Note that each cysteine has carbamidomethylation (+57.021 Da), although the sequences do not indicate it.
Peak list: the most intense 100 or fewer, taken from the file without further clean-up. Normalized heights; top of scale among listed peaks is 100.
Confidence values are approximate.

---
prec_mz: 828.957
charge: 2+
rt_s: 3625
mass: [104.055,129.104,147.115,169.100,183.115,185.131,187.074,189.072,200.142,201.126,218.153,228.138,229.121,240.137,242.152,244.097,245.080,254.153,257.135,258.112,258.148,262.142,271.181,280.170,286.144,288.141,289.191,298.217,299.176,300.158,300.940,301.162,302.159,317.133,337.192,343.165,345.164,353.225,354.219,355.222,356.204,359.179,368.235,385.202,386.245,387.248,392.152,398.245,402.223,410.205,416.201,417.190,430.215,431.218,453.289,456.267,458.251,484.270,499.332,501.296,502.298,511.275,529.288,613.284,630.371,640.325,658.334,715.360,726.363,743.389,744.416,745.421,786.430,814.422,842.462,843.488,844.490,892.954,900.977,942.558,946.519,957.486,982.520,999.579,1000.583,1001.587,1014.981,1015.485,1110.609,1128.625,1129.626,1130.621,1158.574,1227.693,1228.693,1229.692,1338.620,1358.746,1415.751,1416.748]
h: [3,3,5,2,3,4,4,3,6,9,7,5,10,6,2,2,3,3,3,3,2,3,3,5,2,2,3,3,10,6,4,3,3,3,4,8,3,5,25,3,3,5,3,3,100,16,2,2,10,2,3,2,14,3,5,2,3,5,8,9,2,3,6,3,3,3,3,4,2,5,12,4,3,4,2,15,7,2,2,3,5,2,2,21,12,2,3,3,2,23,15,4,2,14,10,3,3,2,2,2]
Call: AGLGMVEGVVNMIPAAK
Certainty: high
Could also be: none close
Formula: C72H125N19O21S2
Calculated mass: 1655.8739 Da
Intensity explained: 75%
Backbone bonds with an ion: 14 of 16
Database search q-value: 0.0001
Organism: Brochothrix thermosphacta
Observed mass: 1655.899 Da
Order taken from the database: A1-L3
What each peak is: 104.055 (imm M), 129.104 (y1-H2O), 147.115 (y1), 169.100 (PA internal), 187.074 (EG internal), 189.072 (GM internal), 200.142 (y2-H2O), 201.126 (y2-NH3), 218.153 (y2), 228.138 (GLG internal), 229.121 (VE internal), 240.137 (PAA internal), 242.152 (b3), 271.181 (y3-H2O), 286.144 (VEG internal), 288.141 (GMV internal), 289.191 (y3), 299.176 (b4), 302.159 (LGM internal), 345.164 (VNM internal), 353.225 (IPAA internal), 359.179 (NMI internal), 368.235 (y4-H2O), 386.245 (y4), 387.248 (y4 M+1), 402.223 (a5), 430.215 (b5), 431.218 (b5 M+1), 458.251 (VNMI internal), 499.332 (y5), 501.296 (a6), 502.298 (a6 M+1), 511.275 (b6-H2O), 529.288 (b6), 630.371 (y6), 640.325 (b7-H2O), 658.334 (b7), 715.360 (b8), 744.416 (y7), 745.421 (y7 M+1), 786.430 (a9), 814.422 (b9), 843.488 (y8), 844.490 (y8 M+1), 942.558 (y9), 999.579 (y10), 1000.583 (y10 M+1), 1001.587 (y10 M+2), 1110.609 (y11-H2O), 1128.625 (y11), 1129.626 (y11 M+1), 1130.621 (y11 M+2), 1158.574 (b12), 1227.693 (y12), 1228.693 (y12 M+1), 1229.692 (y12 M+2), 1358.746 (y13), 1415.751 (y14), 1416.748 (y14 M+1)

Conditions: Experimental condition: material: bacterial cells; medium: meat simulation medium; time: exponential growth phase. Digestion was done with trypsin. Peptides were fragmented with HCD and the spectra were recorded on Q Exactive HF-X.